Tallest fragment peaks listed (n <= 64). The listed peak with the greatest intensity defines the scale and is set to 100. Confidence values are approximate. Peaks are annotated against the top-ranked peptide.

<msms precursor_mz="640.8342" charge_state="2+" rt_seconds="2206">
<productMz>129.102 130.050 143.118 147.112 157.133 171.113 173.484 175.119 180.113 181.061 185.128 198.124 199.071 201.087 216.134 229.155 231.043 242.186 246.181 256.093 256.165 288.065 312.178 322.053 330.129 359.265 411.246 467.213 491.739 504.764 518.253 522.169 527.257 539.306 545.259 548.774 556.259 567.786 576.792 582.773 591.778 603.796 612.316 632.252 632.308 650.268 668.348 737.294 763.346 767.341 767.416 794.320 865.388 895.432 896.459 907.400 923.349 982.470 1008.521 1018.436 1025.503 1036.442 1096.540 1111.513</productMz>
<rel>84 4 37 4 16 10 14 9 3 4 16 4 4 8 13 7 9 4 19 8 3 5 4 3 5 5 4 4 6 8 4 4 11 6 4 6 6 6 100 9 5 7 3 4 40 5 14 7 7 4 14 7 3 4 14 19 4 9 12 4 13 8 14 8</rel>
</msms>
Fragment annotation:
ion	m/z
y1	175.119
y2	312.178
y3	411.246
y4	539.306
y5	668.348
y6	767.416
y7	896.459
y8	1025.503
y9	1096.540
y9^2+	548.774
b2	185.128
b3	256.165
b10-NH3^2+	545.259
a2	157.133
int. AEE	330.129
Putative peptide: ALAEEVEQVHR, probability 99%
Modified residues: none; Molecular formula: C54H89N17O19; Theoretical neutral mass: 1279.6521 Da; Precursor mass error: +1.4 ppm; Intensity explained: 20%; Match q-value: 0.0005; Protein: Apolipoprotein L2 (APOL2, Q9BQE5); Protein's organism: Homo sapiens; Neutral mass: 1279.654 Da; Order not shown by the fragments: A1-L2

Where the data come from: The specimen is from Homo sapiens. Sample details: run type: fraction series; strain: SK-N-MC expressing HLA-A*02:01; material: cells; health: Ewing sarcoma; treatment: interferon gamma; dose: 100 IU/mL; time: 24 h; extract: HLA class I peptides (bb7.2 immunoprecipitation); fraction: 4. Measurement was carried out with no protease digestion. Instrument and fragmentation method: Orbitrap Fusion, HCD.